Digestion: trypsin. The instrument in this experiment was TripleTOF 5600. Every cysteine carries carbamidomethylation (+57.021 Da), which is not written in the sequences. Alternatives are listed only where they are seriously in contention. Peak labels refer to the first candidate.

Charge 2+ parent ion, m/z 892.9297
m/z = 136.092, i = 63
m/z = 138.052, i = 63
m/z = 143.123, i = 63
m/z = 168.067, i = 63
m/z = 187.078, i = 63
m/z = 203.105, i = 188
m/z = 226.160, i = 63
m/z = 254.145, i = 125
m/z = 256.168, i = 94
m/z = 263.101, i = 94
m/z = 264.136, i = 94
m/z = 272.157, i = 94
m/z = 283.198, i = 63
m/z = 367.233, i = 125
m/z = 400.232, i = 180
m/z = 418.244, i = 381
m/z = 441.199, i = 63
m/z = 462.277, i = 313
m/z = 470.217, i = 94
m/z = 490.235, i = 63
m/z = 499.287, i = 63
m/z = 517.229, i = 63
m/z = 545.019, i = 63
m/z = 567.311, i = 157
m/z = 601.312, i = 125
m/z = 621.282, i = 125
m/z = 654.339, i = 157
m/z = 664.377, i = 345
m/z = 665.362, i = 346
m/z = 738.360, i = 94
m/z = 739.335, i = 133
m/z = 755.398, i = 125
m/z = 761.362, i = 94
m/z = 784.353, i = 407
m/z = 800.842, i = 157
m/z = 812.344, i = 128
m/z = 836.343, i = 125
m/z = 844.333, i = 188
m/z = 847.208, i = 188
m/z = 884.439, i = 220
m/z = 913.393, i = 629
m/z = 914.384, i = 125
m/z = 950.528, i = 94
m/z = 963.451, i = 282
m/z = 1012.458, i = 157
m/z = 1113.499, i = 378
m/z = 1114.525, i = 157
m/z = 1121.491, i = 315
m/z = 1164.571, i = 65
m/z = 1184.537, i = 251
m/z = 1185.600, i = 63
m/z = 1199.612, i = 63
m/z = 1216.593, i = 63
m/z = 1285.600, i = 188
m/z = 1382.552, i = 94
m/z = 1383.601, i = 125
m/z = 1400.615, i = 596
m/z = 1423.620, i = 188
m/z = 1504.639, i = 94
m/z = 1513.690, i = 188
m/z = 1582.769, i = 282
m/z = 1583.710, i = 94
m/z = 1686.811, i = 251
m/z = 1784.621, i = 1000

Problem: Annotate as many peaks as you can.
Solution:
621.28,y5
784.35,y6
913.39,y7
1012.46,y8
1113.50,y9
1184.54,y10
1285.60,y11
1400.62,y12
1513.69,y13
272.16,b3
601.31,b6
1164.57,b11
1383.60,y12-NH3
254.15,b3-H2O
367.23,b4-H2O
654.34,b7-H2O
755.40,b8-H2O

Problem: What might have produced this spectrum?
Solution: GITIN(+0.98)TATVEYETESR
Estimated confidence: 0.98

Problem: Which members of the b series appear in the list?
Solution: b3, b6 and b11.

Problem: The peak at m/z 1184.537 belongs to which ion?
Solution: The peak at m/z 1184.537 comes from y10, that is, the last 10 residues (ATVEYETESR), charge 1+.

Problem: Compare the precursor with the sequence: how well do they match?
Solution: Theory gives m/z 892.9311; the error is then -1.5 ppm.

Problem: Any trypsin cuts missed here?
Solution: No.